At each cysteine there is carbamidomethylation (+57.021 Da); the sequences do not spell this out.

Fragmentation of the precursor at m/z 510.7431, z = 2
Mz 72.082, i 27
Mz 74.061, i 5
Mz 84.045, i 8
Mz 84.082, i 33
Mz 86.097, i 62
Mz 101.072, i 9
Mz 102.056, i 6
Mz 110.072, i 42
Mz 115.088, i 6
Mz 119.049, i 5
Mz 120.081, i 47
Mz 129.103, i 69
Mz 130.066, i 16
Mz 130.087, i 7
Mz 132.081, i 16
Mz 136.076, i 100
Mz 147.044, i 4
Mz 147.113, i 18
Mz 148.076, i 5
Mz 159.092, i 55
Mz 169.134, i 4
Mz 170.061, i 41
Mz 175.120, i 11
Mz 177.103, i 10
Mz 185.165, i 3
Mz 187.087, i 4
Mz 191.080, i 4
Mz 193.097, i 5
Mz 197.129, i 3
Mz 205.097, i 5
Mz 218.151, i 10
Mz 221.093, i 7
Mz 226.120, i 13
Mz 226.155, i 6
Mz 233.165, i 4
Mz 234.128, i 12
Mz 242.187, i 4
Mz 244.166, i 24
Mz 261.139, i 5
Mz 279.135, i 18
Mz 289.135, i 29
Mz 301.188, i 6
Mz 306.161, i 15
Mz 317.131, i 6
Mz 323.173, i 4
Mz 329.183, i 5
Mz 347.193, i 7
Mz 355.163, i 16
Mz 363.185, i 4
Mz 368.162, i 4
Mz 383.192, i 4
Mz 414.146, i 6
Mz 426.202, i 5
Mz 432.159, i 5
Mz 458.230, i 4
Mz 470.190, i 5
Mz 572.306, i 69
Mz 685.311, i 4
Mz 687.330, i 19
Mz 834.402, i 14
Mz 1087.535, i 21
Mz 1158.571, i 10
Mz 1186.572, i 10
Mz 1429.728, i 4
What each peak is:
* 84.045 = immonium E-H2O
* 84.082 = immonium K-NH3
* 101.072 = immonium Q
* 102.056 = immonium E
* 120.081 = immonium F
* 129.103 = y1-H2O
* 130.087 = y1-NH3
* 147.113 = y1
* 159.092 = immonium W
* 218.151 = y2
* 306.161 = a2
* 329.183 = y3-H2O
* 347.193 = y3
* 355.163 = PQE internal
* 426.202 = PQEA internal
* 458.230 = y4-NH3
* 470.190 = DPQE internal
* 572.306 = y5
* 687.330 = y6
* 834.402 = y7
Call: WFDPQEAK
Chance of being right: 99%
Could also be: none in contention
Chemical formula: C48H65N11O14
Protein's organism: Streptomyces rimosus

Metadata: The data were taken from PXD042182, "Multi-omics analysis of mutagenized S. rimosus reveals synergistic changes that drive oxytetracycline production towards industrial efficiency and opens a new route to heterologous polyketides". Organism(s): Streptomyces rimosus subsp. rimosus. The sample: material: cells. Digestion enzyme: trypsin. Instrument = Q Exactive HF. The peak lists were processed by MaxQuant, which moves fragments of known charge to their 1+ m/z.